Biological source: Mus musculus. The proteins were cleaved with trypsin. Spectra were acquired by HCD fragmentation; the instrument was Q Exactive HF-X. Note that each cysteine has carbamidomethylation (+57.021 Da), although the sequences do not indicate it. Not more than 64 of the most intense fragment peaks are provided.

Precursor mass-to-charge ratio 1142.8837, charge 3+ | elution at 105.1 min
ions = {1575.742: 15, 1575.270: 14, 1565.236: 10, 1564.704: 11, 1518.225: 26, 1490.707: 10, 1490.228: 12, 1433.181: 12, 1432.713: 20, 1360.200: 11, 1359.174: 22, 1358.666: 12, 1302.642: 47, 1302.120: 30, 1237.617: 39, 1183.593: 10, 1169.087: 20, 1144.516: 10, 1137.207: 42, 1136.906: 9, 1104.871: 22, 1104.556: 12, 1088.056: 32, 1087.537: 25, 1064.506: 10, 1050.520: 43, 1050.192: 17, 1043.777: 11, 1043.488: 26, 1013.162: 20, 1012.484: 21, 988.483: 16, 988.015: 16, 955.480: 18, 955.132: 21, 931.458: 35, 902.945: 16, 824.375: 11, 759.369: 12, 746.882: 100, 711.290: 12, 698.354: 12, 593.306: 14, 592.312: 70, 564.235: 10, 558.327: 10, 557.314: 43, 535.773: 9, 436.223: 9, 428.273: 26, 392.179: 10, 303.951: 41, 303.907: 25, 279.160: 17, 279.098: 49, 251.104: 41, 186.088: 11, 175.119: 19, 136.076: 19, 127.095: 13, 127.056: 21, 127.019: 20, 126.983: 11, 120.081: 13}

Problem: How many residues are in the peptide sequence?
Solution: 30 residues in total.

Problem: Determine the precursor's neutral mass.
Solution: 3425.629 Da, the result of (m/z minus 1.00728) times 3.

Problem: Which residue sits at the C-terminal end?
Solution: That is arginine (R).

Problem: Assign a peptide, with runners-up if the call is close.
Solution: DYLGDFIEHYAQLGPSQPPDLAQAQDEPRR
Estimated probability: 0.99

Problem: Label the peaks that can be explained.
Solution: 120.081: imm. F, 136.076: imm. Y, 175.119: y1, 251.104: a2, 279.098: b2, 279.160: y4++, 392.179: b3, 428.273: y3, 436.223: y7++, 535.773: y9++, 557.314: y4, 564.235: b5, 592.312: y10++, 698.354: y12++, 711.290: b6, 746.882: y13++, 824.375: b7, 902.945: y16++, 931.458: y17++, 988.015: y18++, 1012.484: y27+++, 1050.192: y28+++, 1050.520: y28+++ isotope, 1087.537: y20++, 1137.207: parent-NH3+++, 1169.087: y21++, 1237.617: y22++, 1302.120: y23++, 1358.666: y24++, 1359.174: y24++ isotope, 1518.225: y27++